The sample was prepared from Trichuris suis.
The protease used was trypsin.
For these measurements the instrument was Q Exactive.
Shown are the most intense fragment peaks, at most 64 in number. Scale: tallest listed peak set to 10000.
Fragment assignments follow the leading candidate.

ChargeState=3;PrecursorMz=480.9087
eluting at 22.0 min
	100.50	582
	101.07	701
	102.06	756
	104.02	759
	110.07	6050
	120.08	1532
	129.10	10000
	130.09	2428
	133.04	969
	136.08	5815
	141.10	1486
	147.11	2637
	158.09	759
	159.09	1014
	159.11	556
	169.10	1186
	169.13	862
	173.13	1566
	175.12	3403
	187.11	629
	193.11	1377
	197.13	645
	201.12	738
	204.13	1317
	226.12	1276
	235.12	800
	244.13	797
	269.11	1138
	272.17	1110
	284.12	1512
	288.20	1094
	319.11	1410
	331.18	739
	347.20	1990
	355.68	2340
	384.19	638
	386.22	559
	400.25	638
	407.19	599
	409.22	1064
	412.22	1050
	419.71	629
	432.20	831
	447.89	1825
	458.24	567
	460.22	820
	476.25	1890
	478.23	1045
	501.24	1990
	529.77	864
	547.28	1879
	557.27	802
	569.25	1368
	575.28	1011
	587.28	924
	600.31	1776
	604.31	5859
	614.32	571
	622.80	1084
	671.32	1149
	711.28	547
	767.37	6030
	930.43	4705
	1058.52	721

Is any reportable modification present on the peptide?
Yes (deamidation on Q10).

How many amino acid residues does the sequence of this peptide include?
Residues: 13.

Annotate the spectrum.
175.12 is y1 +R; 347.20 is y3 +TA; 476.25 is y4 +Q[Deamidated]; 547.28 is y5 +A; 604.31 is y6 +G; 767.37 is y7 +Y; 384.19 is y7^2; 930.43 is y8 +Y; 1058.52 is y9 +K; 529.77 is y9^2; 587.28 is y10^2 +D; 622.80 is y11^2 +A; 671.32 is y12^2 +P; 447.89 is y12^3; 197.13 is b2 +VP; 158.09 is y1-NH3; 458.24 is y4-H2O; 169.13 is a2; 284.12 is int. PAD; 407.19 is int. DKY; 412.22 is int. PADK; 478.23 is int. ADKY; 575.28 is int. PADKY; 136.08 is immonium Y

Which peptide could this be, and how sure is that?
VPADKYYGAQ[Deamidated]TAR [secure, 99%]